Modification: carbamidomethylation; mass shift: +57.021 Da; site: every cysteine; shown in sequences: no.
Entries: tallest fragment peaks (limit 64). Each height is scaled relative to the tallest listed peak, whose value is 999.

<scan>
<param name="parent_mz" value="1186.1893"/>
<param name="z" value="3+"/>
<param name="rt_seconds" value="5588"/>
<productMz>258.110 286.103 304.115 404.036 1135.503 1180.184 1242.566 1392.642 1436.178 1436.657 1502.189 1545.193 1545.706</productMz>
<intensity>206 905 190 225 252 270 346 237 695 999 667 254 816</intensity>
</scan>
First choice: DSTYSMSSTLTLTKDEYERHN[+0.9840]SYTCEATHK, uncertain, 45%; or anything else, uncertain, 55%
Fragment annotation:
b3-H2O+	286.103
b3+	304.115
y18++	1135.503
precursor-H2O+++	1180.184
y20++	1242.566
y24++	1436.657
y25++	1502.189
y26++	1545.706

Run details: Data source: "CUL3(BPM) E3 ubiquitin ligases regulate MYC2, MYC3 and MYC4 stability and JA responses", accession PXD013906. Biological source: Arabidopsis thaliana. Sample details: material: seedlings; genotype: 35S:GFP-BPM6 overexpression; extract: co-immunoprecipitation. Protease used: trypsin. Acquisition was done on Q Exactive.